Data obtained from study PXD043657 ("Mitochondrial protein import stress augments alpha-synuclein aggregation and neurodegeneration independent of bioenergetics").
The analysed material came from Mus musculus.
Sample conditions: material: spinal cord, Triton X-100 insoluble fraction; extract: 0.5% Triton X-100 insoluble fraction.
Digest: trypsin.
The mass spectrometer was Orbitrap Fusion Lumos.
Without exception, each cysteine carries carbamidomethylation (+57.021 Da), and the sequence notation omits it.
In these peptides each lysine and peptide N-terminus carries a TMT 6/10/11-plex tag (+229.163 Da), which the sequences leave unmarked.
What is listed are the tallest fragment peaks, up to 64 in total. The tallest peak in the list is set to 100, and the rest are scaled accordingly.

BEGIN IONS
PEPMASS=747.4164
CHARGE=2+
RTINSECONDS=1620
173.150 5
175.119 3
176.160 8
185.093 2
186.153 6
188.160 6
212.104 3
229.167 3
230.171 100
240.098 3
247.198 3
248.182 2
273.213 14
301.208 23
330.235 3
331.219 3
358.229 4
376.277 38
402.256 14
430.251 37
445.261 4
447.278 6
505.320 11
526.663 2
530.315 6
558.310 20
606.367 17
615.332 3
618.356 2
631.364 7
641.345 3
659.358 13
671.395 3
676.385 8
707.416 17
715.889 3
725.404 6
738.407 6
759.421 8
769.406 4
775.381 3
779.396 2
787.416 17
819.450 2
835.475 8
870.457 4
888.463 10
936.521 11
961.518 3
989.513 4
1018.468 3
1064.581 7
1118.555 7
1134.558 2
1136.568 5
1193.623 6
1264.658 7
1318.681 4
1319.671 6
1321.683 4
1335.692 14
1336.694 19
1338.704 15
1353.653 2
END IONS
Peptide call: AEQTQTTEK (confidence 0.99)
PTMs: only the fixed ones; Chemical formula: C57[13C]8H110N14[15N]2O23; Calculated mass: 1492.8139 Da; Share of listed intensity explained: 70%; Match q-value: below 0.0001; From protein: Laminin subunit alpha-4 (Lama4, P97927); Protein positions: 1338-1346; Residues whose order the peaks leave open: none
What each peak is: cleaved tag at 230.171; a1 at 273.213; b1 at 301.208; y1 at 376.277; a2 at 402.256; b2 at 430.251; y2 at 505.320; a3 at 530.315; b3 at 558.310; y3 at 606.367; a4 at 631.364; b4-H2O at 641.345; b4 at 659.358; y4 at 707.416; prec-H2O++ at 738.407; a5 at 759.421; b5-H2O at 769.406; b5 at 787.416; y5 at 835.475; b6-H2O at 870.457; b6 at 888.463; y6 at 936.521; a7 at 961.518; b7 at 989.513; y7 at 1064.581; b8 at 1118.555; y8 at 1193.623